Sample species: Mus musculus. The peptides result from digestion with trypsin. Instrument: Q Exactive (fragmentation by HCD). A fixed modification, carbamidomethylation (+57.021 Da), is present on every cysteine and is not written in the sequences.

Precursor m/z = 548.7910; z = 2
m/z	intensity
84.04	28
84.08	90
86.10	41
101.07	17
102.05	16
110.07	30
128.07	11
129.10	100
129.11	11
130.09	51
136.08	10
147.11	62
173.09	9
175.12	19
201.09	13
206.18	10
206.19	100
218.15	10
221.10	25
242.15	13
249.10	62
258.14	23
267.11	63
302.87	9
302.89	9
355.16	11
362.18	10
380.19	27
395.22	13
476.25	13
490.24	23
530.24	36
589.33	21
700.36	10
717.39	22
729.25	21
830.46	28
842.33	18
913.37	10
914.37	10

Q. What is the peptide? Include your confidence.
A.
- EHLQLSNQK | near certain, 99%

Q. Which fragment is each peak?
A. 147.11 (y1 +K), 476.25 (y4 +SNQ), 589.33 (y5 +L), 717.39 (y6 +Q), 830.46 (y7 +L), 267.11 (b2 +EH), 380.19 (b3 +L), 129.10 (y1-18), 130.09 (y1-17), 258.14 (y2-17), 700.36 (y6-17), 249.10 (b2-18), 362.18 (b3-18), 490.24 (b4-18), 102.05 (a1), 242.15 (int. LQ), 84.04 (imm(E-18)), 84.08 (imm(K-17)), 86.10 (imm(L/I)), 101.07 (imm(Q)), 110.07 (imm(H))

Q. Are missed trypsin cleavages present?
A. Missed sites: 0.

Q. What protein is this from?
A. Coiled-coil domain-containing protein 141 (Ccdc141, E9Q8Q6), residues 325 to 333.

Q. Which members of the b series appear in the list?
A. b2 and b3.